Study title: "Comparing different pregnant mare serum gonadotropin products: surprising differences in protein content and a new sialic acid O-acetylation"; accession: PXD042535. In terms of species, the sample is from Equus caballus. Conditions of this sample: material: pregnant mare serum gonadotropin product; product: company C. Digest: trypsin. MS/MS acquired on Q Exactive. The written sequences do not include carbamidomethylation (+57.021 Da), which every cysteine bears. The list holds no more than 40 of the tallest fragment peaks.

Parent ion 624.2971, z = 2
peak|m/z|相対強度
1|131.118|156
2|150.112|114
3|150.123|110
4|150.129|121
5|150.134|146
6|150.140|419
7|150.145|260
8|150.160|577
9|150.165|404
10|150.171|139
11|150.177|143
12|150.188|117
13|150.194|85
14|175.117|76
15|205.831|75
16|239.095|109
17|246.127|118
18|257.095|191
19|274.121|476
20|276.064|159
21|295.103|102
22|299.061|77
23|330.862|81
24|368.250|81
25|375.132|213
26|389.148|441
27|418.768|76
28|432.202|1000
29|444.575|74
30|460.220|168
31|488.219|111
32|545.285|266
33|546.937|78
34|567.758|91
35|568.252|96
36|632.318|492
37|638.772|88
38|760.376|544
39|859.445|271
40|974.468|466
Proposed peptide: LCDVQSLPCR 99%
Modified residues: only the fixed ones; Calculated mass: 1246.5798 Da; Mass error: -0.1 ppm; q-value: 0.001
Identified fragments: 175.12 -> y1, 246.13 -> a2, 274.12 -> b2, 276.06 -> int(CD), 375.13 -> int(CDV), 389.15 -> b3, 432.20 -> y3, 460.22 -> a4, 488.22 -> b4, 545.29 -> y4, 567.76 -> y9(2+), 632.32 -> y5, 760.38 -> y6, 859.45 -> y7, 974.47 -> y8